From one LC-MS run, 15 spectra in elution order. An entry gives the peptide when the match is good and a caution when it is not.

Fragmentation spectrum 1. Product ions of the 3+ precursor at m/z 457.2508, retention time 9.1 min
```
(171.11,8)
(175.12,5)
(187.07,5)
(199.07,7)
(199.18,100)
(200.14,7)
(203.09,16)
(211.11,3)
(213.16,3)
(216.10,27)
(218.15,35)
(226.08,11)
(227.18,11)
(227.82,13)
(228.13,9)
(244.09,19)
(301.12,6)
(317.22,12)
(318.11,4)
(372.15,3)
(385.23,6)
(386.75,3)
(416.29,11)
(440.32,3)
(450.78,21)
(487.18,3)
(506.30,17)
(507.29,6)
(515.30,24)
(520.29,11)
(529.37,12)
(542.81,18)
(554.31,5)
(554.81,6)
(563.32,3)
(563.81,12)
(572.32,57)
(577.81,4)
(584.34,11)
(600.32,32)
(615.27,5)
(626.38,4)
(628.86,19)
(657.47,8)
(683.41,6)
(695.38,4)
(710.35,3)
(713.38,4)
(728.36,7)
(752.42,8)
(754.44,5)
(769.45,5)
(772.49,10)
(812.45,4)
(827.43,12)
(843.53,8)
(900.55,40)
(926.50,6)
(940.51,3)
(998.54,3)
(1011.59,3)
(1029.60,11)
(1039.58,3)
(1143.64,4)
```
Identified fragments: [(171.11, "b2"), (175.12, "y1"), (385.23, "y7^2"), (507.29, "y9^2"), (542.81, "y10^2"), (600.32, "y11^2"), (752.42, "y7-17"), (769.45, "y7")]
Likeliest peptide: AVDAMIPVGRGQR, 0.90
Molecular formula: C57H100N20O17S | Calculated mass: 1368.7296 Da | Matched intensity: 12% | Measured neutral mass: 1368.731 Da
Likely co-fragmented peptide: LINEGADKLVVAK, charge 3, m/z 457.27; its peaks: y2 218.15, b2 227.18, y3 317.22, y4 416.29, y5 529.37, y6 657.47, y7 772.49, y8 843.53, y9 900.55, y10 1029.60, y11 1143.64

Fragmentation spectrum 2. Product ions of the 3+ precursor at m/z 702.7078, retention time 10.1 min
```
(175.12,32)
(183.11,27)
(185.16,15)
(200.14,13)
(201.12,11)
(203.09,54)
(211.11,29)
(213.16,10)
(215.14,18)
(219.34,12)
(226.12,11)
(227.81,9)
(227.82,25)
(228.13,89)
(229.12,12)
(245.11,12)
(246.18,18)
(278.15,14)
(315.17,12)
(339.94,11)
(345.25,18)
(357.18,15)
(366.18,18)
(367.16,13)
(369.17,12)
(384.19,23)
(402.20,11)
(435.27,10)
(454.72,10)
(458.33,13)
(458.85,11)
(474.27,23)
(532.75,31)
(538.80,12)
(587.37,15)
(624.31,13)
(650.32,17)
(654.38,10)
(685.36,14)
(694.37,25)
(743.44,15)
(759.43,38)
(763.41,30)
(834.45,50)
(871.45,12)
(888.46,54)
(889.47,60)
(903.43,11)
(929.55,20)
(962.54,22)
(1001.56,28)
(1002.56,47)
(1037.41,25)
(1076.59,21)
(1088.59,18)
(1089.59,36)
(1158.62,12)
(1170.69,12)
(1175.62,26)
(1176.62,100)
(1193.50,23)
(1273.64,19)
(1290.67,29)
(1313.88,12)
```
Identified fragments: [(175.12, "y1"), (226.12, "b3-18"), (532.75, "b11^2"), (654.38, "y13^2"), (743.44, "y7"), (929.55, "y9"), (1170.69, "y12")]
Likeliest peptide: ATAYHGTPHGALSVTSLPGLR, 0.90
Molecular formula: C93H148N28O28 | Calculated mass: 2105.1018 Da | Matched intensity: 9% | Measured neutral mass: 2105.102 Da

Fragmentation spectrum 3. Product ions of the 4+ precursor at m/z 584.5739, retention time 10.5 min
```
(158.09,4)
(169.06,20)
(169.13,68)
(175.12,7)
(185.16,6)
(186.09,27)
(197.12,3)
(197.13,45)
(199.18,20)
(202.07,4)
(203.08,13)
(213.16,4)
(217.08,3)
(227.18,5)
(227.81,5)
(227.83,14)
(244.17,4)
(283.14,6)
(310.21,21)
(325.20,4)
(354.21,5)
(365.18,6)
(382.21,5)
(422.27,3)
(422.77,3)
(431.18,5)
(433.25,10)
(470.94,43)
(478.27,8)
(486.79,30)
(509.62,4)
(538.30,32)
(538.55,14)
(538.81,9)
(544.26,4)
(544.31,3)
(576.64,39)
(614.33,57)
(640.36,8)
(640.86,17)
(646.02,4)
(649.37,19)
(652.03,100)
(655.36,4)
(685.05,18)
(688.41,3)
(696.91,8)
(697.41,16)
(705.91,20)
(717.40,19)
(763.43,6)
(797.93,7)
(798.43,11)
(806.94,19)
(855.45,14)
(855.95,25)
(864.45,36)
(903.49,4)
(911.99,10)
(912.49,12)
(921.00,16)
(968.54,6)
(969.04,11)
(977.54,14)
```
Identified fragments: [(158.09, "a2"), (169.06, "b2-17"), (169.13, "int(PV-28)"), (175.12, "y1"), (185.16, "int(VL-28)"), (186.09, "b2"), (197.13, "int(PV)"), (199.18, "int(LI-28)"), (213.16, "int(VL)"), (227.18, "int(LI)"), (283.14, "b3"), (310.21, "int(PVL)"), (354.21, "a4"), (365.18, "b4-17"), (382.21, "b4"), (422.27, "y7^2"), (422.77, "y7^2 isotope"), (431.18, "int(IDSD)"), (433.25, "y11^3"), (470.94, "y12^3"), (486.79, "y8^2"), (538.30, "y14^3"), (544.31, "y9^2"), (576.64, "y15^3"), (614.33, "y16^3"), (640.36, "y11-18^2"), (640.86, "y11-17^2"), (649.37, "y11^2"), (652.03, "y17^3"), (685.05, "y18^3"), (696.91, "y12-18^2"), (705.91, "y12^2"), (717.40, "y19^3"), (763.43, "y13^2"), (797.93, "y14-18^2"), (798.43, "y14-17^2"), (806.94, "y14^2"), (855.45, "y15-18^2"), (855.95, "y15-17^2"), (864.45, "y15^2"), (911.99, "y16-18^2"), (912.49, "y16-17^2"), (921.00, "y16^2"), (968.54, "y17-18^2"), (969.04, "y17-18^2 isotope"), (977.54, "y17^2")]
Likeliest peptide: ANPVLIDSDLPIDERGRVTVR, 0.99
Molecular formula: C100H171N31O33 | Calculated mass: 2334.2656 Da | Matched intensity: 88% | Measured neutral mass: 2334.266 Da

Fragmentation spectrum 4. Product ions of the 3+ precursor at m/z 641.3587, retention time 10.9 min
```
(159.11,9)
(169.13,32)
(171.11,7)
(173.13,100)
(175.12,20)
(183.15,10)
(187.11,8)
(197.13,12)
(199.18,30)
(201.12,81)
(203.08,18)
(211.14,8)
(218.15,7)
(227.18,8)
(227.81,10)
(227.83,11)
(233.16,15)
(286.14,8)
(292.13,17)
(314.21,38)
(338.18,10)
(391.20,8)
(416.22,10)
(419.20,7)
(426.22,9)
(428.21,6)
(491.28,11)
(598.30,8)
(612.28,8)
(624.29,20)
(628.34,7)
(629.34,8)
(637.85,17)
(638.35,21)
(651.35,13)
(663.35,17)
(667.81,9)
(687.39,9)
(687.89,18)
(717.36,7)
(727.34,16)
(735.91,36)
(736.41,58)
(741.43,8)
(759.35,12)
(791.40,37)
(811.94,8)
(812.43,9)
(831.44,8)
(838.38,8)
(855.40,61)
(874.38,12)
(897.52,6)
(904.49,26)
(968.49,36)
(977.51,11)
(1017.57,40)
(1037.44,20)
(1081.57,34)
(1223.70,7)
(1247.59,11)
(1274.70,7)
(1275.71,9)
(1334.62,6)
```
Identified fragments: [(159.11, "a2"), (187.11, "b2"), (811.94, "y15^2"), (812.43, "y15^2 isotope"), (1223.70, "y11")]
Likeliest peptide: VSLGENVSYAVVKNTLTK, 0.60
Measured neutral mass: 1921.054 Da
Likely co-fragmented peptide: TVLIQEM(ox)IYR, charge 2, m/z 641.35; its peaks: y1 175.12, b2 201.12, b3 314.21, y2 338.18, y4 598.30, y5 727.34, y6 855.40, y7 968.49, y8 1081.57

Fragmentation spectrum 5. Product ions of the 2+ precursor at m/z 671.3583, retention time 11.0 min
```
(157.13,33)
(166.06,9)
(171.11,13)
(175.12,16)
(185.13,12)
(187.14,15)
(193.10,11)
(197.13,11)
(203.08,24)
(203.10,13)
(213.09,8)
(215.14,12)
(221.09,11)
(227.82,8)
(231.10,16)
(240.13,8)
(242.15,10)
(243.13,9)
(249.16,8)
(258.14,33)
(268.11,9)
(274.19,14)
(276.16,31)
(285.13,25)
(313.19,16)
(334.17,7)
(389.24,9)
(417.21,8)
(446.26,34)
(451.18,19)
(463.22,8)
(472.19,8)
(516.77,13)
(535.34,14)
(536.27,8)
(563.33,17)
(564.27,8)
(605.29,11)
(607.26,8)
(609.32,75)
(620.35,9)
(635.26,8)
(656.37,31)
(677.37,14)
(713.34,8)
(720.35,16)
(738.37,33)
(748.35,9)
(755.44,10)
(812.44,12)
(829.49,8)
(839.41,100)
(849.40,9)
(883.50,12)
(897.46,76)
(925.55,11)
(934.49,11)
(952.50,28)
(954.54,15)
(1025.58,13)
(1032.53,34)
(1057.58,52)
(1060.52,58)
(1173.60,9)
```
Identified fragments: [(175.12, "y1"), (285.13, "b2"), (713.34, "b6"), (829.49, "y7"), (1057.58, "y9")]
Likeliest peptide: FHPMSLNILNR, 0.90
Molecular formula: C60H96N18O15S | Calculated mass: 1340.7023 Da | Matched intensity: 9% | Measured neutral mass: 1340.702 Da
Likely co-fragmented peptide: AVFAAQVPEAALR, charge 2, m/z 671.88; its peaks: b2 171.11, y6 656.37, y7 755.44, y8 883.50, y9 954.54, y10 1025.58

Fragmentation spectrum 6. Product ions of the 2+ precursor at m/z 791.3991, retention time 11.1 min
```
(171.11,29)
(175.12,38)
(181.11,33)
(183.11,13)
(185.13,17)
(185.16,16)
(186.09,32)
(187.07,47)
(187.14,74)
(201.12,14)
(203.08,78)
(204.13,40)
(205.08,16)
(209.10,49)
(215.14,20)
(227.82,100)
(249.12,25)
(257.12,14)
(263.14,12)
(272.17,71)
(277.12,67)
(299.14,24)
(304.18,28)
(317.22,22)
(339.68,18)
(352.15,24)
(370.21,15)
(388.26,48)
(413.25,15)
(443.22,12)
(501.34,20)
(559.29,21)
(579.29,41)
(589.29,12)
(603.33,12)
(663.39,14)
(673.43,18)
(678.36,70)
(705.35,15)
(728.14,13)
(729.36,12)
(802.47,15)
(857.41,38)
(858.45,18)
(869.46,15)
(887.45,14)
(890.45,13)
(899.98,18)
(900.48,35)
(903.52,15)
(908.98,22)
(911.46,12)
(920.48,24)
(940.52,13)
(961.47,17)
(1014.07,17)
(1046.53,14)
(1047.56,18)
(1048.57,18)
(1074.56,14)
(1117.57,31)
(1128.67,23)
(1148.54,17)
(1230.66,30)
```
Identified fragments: [(187.07, "y2-18"), (205.08, "y2"), (352.15, "y3"), (413.25, "b4"), (559.29, "b11^2"), (1046.53, "b10"), (1117.57, "b11"), (1230.66, "b12")]
Likeliest peptide: GVKQGEYVGQALFEG, 0.90
Molecular formula: C71H108N18O23 | Calculated mass: 1580.7835 Da | Matched intensity: 12% | Measured neutral mass: 1580.784 Da

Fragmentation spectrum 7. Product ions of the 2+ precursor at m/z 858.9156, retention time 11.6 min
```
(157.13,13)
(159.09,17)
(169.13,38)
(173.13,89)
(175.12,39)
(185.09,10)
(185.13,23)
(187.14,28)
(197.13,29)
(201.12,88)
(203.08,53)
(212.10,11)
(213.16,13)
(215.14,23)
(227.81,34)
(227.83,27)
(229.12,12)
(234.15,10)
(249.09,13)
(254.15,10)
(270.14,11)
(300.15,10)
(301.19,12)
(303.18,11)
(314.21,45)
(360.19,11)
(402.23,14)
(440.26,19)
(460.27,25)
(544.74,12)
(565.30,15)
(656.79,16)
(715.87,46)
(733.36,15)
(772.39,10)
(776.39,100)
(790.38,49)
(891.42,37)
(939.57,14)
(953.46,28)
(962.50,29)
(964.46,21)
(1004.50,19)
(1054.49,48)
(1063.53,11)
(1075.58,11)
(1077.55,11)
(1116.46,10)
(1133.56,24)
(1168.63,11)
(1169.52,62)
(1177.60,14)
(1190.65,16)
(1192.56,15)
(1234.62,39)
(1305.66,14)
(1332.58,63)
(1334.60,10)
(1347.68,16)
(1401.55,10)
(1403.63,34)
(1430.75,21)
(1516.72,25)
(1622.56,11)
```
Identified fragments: [(159.09, "immonium W"), (173.13, "a2"), (175.12, "y1"), (201.12, "b2"), (314.21, "b3"), (460.27, "y3"), (733.36, "y6"), (790.38, "y7"), (953.46, "y8"), (1054.49, "y9"), (1169.52, "y10"), (1332.58, "y11"), (1403.63, "y12"), (1516.72, "y13")]
Likeliest peptide: TVLAYDTYGGTDWVR, 0.99
Molecular formula: C78H113N19O25 | Calculated mass: 1715.8155 Da | Matched intensity: 39% | Measured neutral mass: 1715.817 Da

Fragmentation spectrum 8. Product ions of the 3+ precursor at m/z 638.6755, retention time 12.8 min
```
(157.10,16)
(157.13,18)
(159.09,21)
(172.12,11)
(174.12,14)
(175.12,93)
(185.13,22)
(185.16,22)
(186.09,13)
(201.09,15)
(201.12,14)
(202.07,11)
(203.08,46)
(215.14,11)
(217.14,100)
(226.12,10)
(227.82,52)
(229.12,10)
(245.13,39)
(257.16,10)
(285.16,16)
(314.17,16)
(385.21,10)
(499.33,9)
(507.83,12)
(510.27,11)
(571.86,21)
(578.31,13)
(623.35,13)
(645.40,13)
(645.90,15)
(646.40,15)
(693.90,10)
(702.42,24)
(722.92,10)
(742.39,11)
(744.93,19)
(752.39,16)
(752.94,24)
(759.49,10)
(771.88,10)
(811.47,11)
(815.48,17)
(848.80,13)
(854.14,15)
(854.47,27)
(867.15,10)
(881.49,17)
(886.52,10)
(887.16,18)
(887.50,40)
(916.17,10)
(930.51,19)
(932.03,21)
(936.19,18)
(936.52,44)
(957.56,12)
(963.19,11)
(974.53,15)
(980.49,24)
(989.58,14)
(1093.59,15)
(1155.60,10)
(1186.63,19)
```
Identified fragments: [(217.14, "a2"), (245.13, "b2"), (815.48, "y7"), (886.52, "y8"), (957.56, "y9"), (1186.63, "y11")]
Likeliest peptide: MLAELAVNDAATFAHLVK, 0.90
Molecular formula: C86H140N22O25S | Calculated mass: 1913.0081 Da | Matched intensity: 16% | Measured neutral mass: 1913.005 Da

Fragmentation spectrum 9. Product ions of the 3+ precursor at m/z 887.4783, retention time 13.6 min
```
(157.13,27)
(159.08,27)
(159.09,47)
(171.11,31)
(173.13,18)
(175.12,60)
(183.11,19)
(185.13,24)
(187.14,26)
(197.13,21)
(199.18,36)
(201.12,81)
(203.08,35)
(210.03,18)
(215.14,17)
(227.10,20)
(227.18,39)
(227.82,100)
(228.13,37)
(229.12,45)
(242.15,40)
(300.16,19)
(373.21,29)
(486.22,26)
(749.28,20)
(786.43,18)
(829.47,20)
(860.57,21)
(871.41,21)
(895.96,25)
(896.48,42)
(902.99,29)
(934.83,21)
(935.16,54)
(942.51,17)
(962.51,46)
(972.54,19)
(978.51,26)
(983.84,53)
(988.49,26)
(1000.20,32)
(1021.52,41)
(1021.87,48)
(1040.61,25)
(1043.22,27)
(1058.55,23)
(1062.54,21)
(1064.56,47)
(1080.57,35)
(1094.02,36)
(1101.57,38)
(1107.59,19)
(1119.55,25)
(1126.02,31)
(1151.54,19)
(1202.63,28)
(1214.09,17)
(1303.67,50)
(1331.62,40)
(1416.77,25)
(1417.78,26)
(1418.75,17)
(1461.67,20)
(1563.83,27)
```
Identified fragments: [(159.08, "b2"), (242.15, "y4-18^2"), (300.16, "y5-17^2"), (373.21, "y3"), (786.43, "y7"), (902.99, "y17^2"), (972.54, "y9"), (1080.57, "b12-17"), (1101.57, "y10"), (1202.63, "y11"), (1303.67, "y12"), (1416.77, "y13"), (1417.78, "y13 isotope"), (1563.83, "y14")]
Likeliest peptide: SALQNAASIAGLFLTTESVVADKPEK, 0.90
Molecular formula: C117H194N30O40 | Calculated mass: 2659.4069 Da | Matched intensity: 20% | Measured neutral mass: 2659.413 Da

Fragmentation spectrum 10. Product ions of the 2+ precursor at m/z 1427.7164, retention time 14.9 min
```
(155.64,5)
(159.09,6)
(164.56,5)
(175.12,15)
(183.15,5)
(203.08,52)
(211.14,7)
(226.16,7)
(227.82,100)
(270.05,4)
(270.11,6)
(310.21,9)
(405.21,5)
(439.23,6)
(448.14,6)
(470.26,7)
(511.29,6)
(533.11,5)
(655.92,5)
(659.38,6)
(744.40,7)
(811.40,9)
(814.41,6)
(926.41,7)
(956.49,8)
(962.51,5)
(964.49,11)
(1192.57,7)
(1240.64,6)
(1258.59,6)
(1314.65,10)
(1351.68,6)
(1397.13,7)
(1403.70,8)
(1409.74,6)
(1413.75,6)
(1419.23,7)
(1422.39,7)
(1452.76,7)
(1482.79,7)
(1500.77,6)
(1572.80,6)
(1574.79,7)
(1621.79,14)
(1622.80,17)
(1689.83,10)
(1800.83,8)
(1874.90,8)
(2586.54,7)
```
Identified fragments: [(175.12, "y1"), (439.23, "y3"), (511.29, "b5"), (814.41, "y6"), (956.49, "y8"), (1574.79, "y14"), (1874.90, "y17")]
Likeliest peptide: NSPLVIGLGEGENFLGSDVAAFIDYTR, 0.90
Molecular formula: C128H196N32O42 | Calculated mass: 2853.4185 Da | Matched intensity: 11% | Measured neutral mass: 2853.418 Da

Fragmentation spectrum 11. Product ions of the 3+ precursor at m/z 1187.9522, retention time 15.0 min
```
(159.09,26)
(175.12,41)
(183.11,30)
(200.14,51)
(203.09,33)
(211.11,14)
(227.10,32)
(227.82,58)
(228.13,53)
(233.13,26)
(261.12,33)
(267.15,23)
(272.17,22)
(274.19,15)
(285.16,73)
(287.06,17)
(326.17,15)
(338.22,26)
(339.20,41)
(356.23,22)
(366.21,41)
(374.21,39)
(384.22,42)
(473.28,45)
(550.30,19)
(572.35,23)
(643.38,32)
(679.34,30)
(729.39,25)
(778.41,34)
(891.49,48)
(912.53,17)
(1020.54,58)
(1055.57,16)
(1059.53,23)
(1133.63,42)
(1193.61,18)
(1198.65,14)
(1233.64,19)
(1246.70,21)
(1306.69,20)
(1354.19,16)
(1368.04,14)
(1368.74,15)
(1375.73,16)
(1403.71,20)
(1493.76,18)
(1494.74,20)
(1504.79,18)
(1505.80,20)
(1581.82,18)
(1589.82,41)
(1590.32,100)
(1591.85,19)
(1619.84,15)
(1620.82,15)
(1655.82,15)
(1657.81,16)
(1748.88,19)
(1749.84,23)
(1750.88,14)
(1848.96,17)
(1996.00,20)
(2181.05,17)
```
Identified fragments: [(175.12, "y1"), (200.14, "a2"), (211.11, "b2-17"), (228.13, "b2"), (233.13, "int(PY-28)"), (261.12, "int(PY)"), (267.15, "b3-18"), (274.19, "y2"), (285.16, "b3"), (356.23, "a4"), (366.21, "b4-18"), (374.21, "int(PYI)"), (384.22, "b4"), (473.28, "int(VPYI)"), (550.30, "y4"), (572.35, "int(PYIVV)"), (643.38, "int(PYIVVA)"), (679.34, "y5"), (778.41, "y6"), (891.49, "y7"), (1020.54, "y8"), (1133.63, "y9"), (1246.70, "y10"), (1504.79, "y12"), (1505.80, "y12 isotope"), (1589.82, "y27^2"), (1590.32, "y27^2 isotope")]
Likeliest peptide: QVGVPYIVVALNKSDMVEDEELLELVEFEVR, 0.99
Molecular formula: C160H257N37O52S | Calculated mass: 3560.8324 Da | Matched intensity: 56% | Measured neutral mass: 3560.835 Da

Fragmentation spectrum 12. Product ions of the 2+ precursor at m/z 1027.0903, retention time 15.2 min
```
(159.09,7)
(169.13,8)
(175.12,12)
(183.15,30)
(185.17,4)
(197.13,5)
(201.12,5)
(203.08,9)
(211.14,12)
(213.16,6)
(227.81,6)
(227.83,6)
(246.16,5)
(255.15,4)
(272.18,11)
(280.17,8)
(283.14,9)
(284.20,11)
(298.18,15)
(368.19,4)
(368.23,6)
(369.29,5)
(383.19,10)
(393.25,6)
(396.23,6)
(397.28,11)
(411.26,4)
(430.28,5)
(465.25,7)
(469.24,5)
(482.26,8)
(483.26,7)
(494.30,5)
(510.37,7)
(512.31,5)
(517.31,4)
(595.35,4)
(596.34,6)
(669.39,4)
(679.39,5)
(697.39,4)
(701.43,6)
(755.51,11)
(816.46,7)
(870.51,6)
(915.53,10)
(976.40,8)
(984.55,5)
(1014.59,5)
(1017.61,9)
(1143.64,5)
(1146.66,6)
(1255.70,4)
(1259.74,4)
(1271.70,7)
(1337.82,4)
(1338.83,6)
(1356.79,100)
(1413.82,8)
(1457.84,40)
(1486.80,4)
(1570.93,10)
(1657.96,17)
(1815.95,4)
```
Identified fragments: [(175.12, "y1"), (183.15, "int(PI-28)"), (185.17, "int(LV-28)"), (201.12, "int(IS)"), (211.14, "int(PI)"), (213.16, "int(LV)"), (246.16, "y2"), (280.17, "int(PIS-18)"), (283.14, "b4"), (284.20, "int(LVA)"), (298.18, "int(PIS)"), (368.23, "a5"), (396.23, "b5"), (397.28, "int(LLVA)"), (411.26, "int(PISL)"), (430.28, "y4"), (465.25, "b6-18"), (483.26, "b6"), (512.31, "int(PISLT)"), (596.34, "b7"), (669.39, "a8"), (697.39, "b8"), (755.51, "y7"), (1017.61, "y9"), (1146.66, "y10"), (1259.74, "y11"), (1356.79, "y12"), (1457.84, "y13"), (1570.93, "y14"), (1657.96, "y15")]
Likeliest peptide: GGAPISLTPLEFDLLVALAR, 0.99
Molecular formula: C95H157N23O27 | Calculated mass: 2052.1619 Da | Matched intensity: 65% | Measured neutral mass: 2052.166 Da

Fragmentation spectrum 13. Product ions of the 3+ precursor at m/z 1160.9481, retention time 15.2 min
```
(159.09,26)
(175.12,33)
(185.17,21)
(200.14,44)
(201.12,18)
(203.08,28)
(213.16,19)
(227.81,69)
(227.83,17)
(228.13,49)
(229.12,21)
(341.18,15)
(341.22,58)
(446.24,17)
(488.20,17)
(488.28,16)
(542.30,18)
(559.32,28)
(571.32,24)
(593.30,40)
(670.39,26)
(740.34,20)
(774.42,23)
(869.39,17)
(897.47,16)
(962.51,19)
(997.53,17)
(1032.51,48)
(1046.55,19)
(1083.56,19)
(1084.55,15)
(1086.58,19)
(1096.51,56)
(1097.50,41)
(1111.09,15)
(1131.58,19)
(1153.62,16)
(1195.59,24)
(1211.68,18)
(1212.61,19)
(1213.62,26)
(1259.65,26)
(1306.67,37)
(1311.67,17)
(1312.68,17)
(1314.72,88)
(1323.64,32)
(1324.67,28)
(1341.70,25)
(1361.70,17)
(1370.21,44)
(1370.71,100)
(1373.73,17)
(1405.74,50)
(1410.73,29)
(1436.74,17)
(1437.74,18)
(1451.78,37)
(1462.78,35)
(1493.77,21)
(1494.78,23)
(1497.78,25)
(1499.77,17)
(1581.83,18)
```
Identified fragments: [(159.09, "immonium W"), (175.12, "y1"), (185.17, "a2"), (213.16, "b2"), (571.32, "y5"), (670.39, "y6"), (1086.58, "y10"), (1493.77, "y14"), (1494.78, "y14 isotope")]
Likeliest peptide: VLTGLSLWWFDQLSEVIGNHVISTDVPEAVR, 0.60
Measured neutral mass: 3479.822 Da

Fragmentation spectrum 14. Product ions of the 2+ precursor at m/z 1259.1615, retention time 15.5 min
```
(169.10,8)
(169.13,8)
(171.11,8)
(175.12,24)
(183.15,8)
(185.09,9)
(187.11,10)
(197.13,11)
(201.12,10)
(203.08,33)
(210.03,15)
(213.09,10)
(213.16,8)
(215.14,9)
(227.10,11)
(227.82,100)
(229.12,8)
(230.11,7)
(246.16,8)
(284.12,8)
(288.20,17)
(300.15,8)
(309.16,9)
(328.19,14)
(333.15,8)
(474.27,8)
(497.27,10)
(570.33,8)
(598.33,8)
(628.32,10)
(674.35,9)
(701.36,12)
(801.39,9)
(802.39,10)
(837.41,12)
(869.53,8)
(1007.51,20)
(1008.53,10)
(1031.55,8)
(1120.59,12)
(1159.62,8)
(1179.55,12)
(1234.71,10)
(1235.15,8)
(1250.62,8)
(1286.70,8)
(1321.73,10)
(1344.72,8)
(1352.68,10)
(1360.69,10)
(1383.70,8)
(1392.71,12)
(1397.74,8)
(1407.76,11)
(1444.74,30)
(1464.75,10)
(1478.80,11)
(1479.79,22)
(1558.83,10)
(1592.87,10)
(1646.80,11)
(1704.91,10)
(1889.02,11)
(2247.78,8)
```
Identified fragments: [(175.12, "y1"), (213.16, "b2"), (230.11, "int(AAS)"), (246.16, "y2"), (300.15, "int(AEV)"), (328.19, "b3"), (474.27, "y4"), (674.35, "y6"), (837.41, "y7"), (1007.51, "y9"), (1120.59, "y10"), (1250.62, "precursor-17^2"), (1397.74, "b14"), (1558.83, "y15-17"), (1704.91, "y16"), (1889.02, "y18")]
Likeliest peptide: VIDVDSPSEIAASLLGLYAEVEAR, 0.90
Molecular formula: C111H181N27O39 | Calculated mass: 2516.3010 Da | Matched intensity: 22% | Measured neutral mass: 2516.308 Da

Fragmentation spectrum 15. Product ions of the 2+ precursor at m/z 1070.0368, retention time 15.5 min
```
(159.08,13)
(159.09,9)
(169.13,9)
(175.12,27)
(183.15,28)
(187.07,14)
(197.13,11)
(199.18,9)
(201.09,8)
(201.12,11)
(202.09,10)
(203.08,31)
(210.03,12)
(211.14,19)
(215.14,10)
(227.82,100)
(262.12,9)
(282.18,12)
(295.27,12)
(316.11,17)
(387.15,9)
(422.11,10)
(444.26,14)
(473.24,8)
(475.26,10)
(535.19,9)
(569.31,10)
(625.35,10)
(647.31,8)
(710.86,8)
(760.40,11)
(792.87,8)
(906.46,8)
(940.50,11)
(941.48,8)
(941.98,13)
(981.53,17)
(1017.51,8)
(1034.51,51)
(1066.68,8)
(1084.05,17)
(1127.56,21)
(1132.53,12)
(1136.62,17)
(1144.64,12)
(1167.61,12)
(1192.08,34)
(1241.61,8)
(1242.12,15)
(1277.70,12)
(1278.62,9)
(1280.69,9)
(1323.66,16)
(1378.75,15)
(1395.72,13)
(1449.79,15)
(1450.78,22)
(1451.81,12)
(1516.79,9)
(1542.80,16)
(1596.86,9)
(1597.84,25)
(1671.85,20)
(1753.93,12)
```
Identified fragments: [(159.08, "a2"), (187.07, "b2"), (316.11, "b3"), (387.15, "b4"), (981.53, "y9"), (1167.61, "y11"), (1280.69, "y12"), (1395.72, "y13"), (1542.80, "y14")]
Likeliest peptide: DAEAPIFDIADFGVVGDLFK, 0.90
Molecular formula: C100H147N21O31 | Calculated mass: 2138.0572 Da | Matched intensity: 12% | Measured neutral mass: 2138.059 Da

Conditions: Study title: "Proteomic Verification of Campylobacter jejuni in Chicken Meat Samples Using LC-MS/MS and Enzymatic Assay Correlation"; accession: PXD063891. Recorded for this sample: material: bacterial colonies isolated from retail chicken meat; medium: selective agar, microaerobic, 37 °C; extract: whole-cell lysate, in-gel trypsin digest. Proteins were proteolysed with trypsin. Instrument of acquisition: Orbitrap Exploris 240.